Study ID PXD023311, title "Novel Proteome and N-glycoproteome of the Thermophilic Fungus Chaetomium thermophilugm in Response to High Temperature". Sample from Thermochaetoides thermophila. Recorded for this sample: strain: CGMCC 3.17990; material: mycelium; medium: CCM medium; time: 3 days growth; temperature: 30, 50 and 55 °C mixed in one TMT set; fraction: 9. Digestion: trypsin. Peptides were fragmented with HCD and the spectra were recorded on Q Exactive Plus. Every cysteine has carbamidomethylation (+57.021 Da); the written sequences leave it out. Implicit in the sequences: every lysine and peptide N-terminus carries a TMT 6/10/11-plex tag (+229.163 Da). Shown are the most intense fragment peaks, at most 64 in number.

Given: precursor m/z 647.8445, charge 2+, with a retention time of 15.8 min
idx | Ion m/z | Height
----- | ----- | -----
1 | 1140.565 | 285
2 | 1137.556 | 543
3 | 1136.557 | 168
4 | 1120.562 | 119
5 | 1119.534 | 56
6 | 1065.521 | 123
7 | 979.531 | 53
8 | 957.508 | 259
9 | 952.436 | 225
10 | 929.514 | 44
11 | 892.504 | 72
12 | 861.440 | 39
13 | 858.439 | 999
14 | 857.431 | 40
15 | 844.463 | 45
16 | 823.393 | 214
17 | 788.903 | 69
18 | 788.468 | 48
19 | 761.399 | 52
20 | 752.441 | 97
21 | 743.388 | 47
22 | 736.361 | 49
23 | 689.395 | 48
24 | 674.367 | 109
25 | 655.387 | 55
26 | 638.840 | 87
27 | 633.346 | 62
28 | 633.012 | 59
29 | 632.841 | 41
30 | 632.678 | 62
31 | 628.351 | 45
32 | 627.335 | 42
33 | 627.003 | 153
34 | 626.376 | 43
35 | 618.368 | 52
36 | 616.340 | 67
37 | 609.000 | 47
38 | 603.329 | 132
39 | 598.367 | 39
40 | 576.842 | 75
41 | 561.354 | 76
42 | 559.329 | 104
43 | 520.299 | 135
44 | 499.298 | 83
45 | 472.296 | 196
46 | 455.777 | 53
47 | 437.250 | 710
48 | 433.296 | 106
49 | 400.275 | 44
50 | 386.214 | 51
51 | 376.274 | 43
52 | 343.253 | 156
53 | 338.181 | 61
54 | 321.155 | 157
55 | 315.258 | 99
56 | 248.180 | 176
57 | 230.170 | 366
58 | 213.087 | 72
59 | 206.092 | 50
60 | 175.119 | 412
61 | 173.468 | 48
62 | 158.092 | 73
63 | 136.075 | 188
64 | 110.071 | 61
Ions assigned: 136.075 imm. Y | 158.092 y1-NH3 | 175.119 y1 | 213.087 int(PD) | 230.170 cleaved tag | 315.258 a1 | 321.155 y2-NH3 | 338.181 y2 | 343.253 b1 | 437.250 y3 | 472.296 b2 | 559.329 b3 | 628.351 b4-H2O | 638.840 precursor-H2O^2+ | 736.361 y6 | 823.393 y7 | 858.439 b6 | 929.514 a7 | 952.436 y8 | 957.508 b7 | 1120.562 b8
Possible sequences:
- LESSPDVYR | very strong
Mods: only the fixed ones; Formula: C54[13C]4H92N13[15N]O19; Calculated mass: 1293.6768 Da; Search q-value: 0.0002; Protein: N-terminal acetyltransferase-like protein (CTHT_0066240, G0SGG4); Measured neutral mass: 1293.674 Da; Order not fixed by the main ion series: S4-D6